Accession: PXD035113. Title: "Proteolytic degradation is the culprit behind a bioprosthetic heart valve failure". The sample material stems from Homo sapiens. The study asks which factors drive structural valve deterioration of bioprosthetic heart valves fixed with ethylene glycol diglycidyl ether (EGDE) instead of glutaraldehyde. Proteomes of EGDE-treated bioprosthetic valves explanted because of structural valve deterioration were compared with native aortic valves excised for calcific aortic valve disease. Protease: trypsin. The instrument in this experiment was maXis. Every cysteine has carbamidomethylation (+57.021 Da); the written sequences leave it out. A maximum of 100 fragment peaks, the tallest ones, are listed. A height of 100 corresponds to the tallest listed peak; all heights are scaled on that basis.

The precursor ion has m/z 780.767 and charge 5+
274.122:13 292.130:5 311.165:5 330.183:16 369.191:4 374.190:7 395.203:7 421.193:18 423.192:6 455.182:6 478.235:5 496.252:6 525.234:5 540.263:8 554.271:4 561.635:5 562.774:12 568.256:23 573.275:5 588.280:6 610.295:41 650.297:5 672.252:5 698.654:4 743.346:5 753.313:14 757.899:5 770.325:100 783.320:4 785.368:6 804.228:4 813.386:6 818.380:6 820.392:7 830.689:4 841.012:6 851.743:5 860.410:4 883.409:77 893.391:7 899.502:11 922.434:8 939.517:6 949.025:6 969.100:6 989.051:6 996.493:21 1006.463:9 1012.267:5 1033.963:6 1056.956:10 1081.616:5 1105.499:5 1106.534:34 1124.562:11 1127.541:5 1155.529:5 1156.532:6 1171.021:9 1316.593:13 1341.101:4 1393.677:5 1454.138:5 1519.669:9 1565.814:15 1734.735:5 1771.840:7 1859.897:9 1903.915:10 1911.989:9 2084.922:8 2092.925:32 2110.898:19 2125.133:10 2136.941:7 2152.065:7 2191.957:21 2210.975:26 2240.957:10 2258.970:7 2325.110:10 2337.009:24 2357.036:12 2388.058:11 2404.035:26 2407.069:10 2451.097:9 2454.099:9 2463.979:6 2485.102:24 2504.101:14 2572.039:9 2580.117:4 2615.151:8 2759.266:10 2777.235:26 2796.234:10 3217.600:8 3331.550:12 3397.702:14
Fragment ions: 274.12 -> b2, 395.20 -> y3, 421.19 -> b3, 478.24 -> y4-H2O, 496.25 -> y4, 540.26 -> a4, 554.27 -> y9-NH3++, 562.77 -> y9++, 568.26 -> b4, 610.30 -> y5, 770.33 -> y6, 813.39 -> y14++, 883.41 -> y7, 996.49 -> y8, 1006.46 -> b27+++, 1106.53 -> y9-H2O, 1124.56 -> y9
Possible sequences:
1. LCFFPFVENGHSESSGQTHLEGDTVQIICNTGYR: high
Modifications: only the fixed ones
Elemental formula: C169H251N47O56S2
Monoisotopic mass: 3898.7679 Da
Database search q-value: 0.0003
Residues the ladder does not order: L1-C2, P5-L20, E21-V25, G32-R34